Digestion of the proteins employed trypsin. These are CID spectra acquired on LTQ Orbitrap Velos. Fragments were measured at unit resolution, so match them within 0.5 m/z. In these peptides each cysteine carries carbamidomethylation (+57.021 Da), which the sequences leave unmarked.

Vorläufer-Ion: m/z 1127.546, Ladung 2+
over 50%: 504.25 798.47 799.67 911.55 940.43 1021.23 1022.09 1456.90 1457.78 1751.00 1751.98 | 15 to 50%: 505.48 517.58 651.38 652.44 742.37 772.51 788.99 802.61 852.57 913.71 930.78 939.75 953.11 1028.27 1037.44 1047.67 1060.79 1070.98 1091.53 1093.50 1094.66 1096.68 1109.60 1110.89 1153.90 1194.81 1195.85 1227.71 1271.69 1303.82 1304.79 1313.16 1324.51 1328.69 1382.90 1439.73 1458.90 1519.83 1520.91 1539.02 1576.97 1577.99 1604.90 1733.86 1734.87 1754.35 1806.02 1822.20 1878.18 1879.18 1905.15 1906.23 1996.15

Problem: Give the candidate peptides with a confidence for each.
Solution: NVYGPFGTDKDFDFFPFLK
Estimated confidence: 99%

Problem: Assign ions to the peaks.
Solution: 504.25 is y4, 651.38 is y5, 652.44 is y5 iso1, 788.99 is y13^2, 798.47 is y6, 802.61 is b14^2, 913.71 is y7, 930.78 is y16-H2O^2, 939.75 is y16^2, 1021.23 is y17^2, 1060.79 is y8, 1070.98 is y18^2, 1194.81 is b11, 1195.85 is b11 iso1, 1303.82 is y10, 1304.79 is y10 iso1, 1439.73 is b13-NH3, 1456.90 is b13, 1457.78 is b13 iso1, 1519.83 is y12, 1520.91 is y12 iso1, 1576.97 is y13, 1577.99 is y13 iso1, 1733.86 is b15-NH3, 1751.00 is b15, 1878.18 is y16, 1879.18 is y16 iso1

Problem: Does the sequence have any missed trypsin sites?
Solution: Cleavage did not occur after K10; the total is 1.

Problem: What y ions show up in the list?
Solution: y4, y5, y6, y7, y8, y10, y12, y13, y16, y17 and y18.